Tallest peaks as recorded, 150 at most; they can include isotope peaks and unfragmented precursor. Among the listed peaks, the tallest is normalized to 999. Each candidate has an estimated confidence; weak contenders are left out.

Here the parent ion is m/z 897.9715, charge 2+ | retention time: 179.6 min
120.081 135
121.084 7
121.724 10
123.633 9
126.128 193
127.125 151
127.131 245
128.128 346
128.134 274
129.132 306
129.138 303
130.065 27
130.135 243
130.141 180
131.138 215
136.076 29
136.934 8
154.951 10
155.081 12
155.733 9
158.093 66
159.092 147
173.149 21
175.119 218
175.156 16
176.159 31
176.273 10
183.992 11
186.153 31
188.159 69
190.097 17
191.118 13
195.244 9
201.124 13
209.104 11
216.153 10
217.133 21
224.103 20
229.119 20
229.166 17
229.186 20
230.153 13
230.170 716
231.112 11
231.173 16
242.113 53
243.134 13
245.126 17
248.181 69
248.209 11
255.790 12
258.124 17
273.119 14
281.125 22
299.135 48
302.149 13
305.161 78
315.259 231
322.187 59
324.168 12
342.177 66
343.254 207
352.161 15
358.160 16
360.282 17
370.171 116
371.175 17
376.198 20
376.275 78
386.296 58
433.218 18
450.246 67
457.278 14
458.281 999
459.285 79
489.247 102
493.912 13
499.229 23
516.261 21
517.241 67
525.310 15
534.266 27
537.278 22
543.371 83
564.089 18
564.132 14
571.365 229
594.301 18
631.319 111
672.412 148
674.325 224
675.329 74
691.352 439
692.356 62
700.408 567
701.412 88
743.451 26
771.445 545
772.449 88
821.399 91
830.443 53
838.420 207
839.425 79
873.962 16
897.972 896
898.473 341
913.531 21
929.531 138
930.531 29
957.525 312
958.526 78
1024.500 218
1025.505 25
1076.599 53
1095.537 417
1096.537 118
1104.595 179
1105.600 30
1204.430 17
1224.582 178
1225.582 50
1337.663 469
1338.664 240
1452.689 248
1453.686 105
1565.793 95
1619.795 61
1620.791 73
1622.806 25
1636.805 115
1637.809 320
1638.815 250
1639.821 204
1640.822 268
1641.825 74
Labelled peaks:
ion	m/z
immonium F	120.081
immonium F isotope	121.084
reporter ion	126.128
reporter ion	127.125
reporter ion	127.131
reporter ion	128.128
reporter ion	128.134
reporter ion	129.132
reporter ion	129.138
reporter ion	130.135
reporter ion	130.141
reporter ion	131.138
int. PG	155.081
y1-NH3	158.093
immonium W	159.092
y1	175.119
int. DL-CO	201.124
int. FP-CO	217.133
int. PGS-H2O	224.103
int. DL	229.119
whole tag	230.170
whole tag isotope	231.173
int. PGS	242.113
int. LE	243.134
int. FP	245.126
int. AW	258.124
int. GSGA	273.119
int. PGSG	299.135
int. FPG	302.149
y2-NH3	305.161
a1	315.259
y2	322.187
b1	343.254
int. DLE	358.160
int. PGSGA	370.171
int. PGSGA isotope	371.175
y3-NH3	376.198
y4-NH3	433.218
y4	450.246
b2	458.281
b2 isotope	459.285
int. PGSGAF	517.241
y5	537.278
a3	543.371
b3	571.365
y6	594.301
a4	672.412
y7-NH3	674.325
y7-NH3 isotope	675.329
y7	691.352
y7 isotope	692.356
b4	700.408
b4 isotope	701.412
a5	743.451
b5	771.445
b5 isotope	772.449
y8-NH3	821.399
y8	838.420
y8 isotope	839.425
prec²⁺	897.972
prec²⁺ isotope	898.473
a6	929.531
a6 isotope	930.531
b6	957.525
b6 isotope	958.526
y9	1024.500
y9 isotope	1025.505
a7	1076.599
y10	1095.537
y10 isotope	1096.537
b7	1104.595
b7 isotope	1105.600
y11	1224.582
y11 isotope	1225.582
y12	1337.663
y12 isotope	1338.664
y13	1452.689
y13 isotope	1453.686
Rank 1: [+229.1629]-LDLEAWFPGSGAFR, 0.99
Modifications: a TMT 6/10/11-plex tag on the N-terminus
Monoisotopic mass: 1793.9304 Da
Share of listed intensity explained: 83%
Cleavages seen: 12 of 13
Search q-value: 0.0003
Precursor neutral mass: 1793.928 Da

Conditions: Biological source: Homo sapiens. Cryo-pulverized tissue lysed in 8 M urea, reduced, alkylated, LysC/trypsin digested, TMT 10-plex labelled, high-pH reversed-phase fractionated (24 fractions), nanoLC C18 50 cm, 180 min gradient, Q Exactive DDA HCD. The sample: material: lung tissue; clinical group: never-smoker lung adenocarcinoma without EGFR or ALK alteration; extract: tryptic peptides, high-pH reversed-phase fraction, global proteome; fraction: 22. Proteins were digested with trypsin. Tandem mass spectra were obtained on Q Exactive by means of HCD fragmentation.